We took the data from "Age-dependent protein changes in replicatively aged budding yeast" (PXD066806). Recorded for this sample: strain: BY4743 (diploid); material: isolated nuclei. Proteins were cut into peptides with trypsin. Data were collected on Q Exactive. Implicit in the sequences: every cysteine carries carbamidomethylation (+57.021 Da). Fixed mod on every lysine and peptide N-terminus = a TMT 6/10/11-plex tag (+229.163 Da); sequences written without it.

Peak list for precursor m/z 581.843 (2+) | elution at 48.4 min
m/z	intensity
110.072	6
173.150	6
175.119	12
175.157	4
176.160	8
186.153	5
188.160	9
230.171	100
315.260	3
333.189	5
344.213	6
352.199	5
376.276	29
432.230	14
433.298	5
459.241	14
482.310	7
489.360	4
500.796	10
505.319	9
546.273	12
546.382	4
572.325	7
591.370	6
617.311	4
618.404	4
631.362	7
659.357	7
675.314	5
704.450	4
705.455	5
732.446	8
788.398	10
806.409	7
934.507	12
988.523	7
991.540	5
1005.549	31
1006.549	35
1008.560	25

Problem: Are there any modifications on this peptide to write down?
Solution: No modification to report.

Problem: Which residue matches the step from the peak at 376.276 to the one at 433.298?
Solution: The separation is 57.022, consistent with glycine (G) at residue mass 57.021.

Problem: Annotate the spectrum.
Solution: 376.276 is y1 +K | 433.298 is y2 +G | 591.370 is y4 +GT | 704.450 is y5 +I | 344.213 is b1 +N | 459.241 is b2 +D | 572.325 is b3 +I | 230.171 is cleaved tag

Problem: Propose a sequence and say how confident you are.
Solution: NDIGTGK
ID confidence: very strong, 98%